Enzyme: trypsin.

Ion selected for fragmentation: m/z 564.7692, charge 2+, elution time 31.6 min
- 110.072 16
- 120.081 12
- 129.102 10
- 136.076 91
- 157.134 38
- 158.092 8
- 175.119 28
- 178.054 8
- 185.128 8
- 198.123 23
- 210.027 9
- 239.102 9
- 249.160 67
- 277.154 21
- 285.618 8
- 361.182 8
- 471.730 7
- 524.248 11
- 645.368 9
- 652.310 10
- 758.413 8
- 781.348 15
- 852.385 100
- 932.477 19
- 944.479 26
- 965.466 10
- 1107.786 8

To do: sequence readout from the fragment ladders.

The neutral mass is 1127.524 Da for the 2+ precursor at m/z 564.7692.

y ladder, read from the C-terminal end, beginning with water plus a proton (19.018):
y1 175.119: +156.101 = R
y? 361.182: +186.063 = a mass that would fit W, or A + D, or E + G
y? 524.248: +163.066 = Y
y? 652.310: +128.062 = Q
y? 781.348: +129.038 = E
y? 852.385: +71.037 = A
y? 965.466: +113.081 = L/I
Delta mass, final y ion to intact peptide (MH+): 163.07 = Y

Reading, N- to C-terminus: YLAEQY<gap 186.063>R (unresolved stretches are given as masses). Mass does not tell L from I, so L stands for either.

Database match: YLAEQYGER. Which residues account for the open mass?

186.063: GE, 186.064 by calculation
Calculated mass 1127.525 Da; observed 1127.524 Da.

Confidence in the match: 0.99
Ion assignments: 136.08 is imm(Y); 157.13 is internal-LA-CO; 158.09 is y1-NH3; 175.12 is y1; 185.13 is internal-LA; 249.16 is a2; 277.15 is b2; 361.18 is y3; 524.25 is y4; 652.31 is y5; 781.35 is y6; 852.39 is y7; 965.47 is y8